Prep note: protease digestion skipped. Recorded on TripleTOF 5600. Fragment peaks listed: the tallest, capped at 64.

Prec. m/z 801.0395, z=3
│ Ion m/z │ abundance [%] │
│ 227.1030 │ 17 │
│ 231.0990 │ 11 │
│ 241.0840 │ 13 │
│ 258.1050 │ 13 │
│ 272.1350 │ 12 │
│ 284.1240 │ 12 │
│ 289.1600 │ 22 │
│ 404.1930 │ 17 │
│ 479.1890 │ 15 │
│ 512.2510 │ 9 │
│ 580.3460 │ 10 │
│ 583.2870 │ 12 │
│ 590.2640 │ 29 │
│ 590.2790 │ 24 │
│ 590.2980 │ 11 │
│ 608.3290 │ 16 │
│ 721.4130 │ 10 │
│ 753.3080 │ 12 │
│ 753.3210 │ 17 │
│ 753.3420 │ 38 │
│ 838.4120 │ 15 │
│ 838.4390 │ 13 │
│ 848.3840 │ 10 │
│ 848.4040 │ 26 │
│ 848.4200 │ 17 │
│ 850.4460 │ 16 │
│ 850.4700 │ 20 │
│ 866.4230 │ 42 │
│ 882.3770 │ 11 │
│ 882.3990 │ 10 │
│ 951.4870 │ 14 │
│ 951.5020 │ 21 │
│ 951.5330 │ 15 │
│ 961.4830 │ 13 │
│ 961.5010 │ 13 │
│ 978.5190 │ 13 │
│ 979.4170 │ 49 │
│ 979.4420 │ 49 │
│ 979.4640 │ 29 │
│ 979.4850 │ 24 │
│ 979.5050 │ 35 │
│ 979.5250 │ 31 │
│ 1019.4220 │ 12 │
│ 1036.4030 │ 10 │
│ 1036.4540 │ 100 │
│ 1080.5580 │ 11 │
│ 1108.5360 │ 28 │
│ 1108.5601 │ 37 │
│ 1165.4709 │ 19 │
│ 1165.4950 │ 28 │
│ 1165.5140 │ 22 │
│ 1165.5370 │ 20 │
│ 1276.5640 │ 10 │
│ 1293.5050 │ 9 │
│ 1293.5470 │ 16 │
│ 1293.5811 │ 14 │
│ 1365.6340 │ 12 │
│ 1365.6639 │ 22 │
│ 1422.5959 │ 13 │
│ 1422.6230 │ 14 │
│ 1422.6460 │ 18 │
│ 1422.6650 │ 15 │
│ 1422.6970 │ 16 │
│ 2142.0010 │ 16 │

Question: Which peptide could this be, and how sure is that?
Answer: EEPRAPWIEQEGPEYWDRN (high, 99%)

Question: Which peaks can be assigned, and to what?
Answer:
1036.4540 → y8
979.4170 → y7
866.4230 → b7
979.5050 → b8
590.2640 → y4
1165.4950 → y9
1108.5360 → b9
848.4040 → b7-H2O
289.1600 → y2
951.5020 → a8
404.1930 → y3
753.3210 → y5
227.1030 → int. EP
608.3290 → int. PRAPW
1293.5470 → y10
479.1890 → int. EYW
1422.6650 → b12
838.4120 → a7
241.0840 → b2-H2O
258.1050 → int. EQ
961.4830 → b8-H2O
1422.5959 → y11
1019.4220 → y8-NH3
583.2870 → b5
272.1350 → y2-NH3
1365.6340 → b11
284.1240 → int. EGP
231.0990 → a2
1080.5580 → a9
882.3770 → y6
1276.5640 → y10-NH3
721.4130 → int. PRAPWI
512.2510 → b4

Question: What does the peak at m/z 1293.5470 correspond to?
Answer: The ion observed at m/z 1293.5470 is y10. It represents the last 10 residues (QEGPEYWDRN), charge 1+.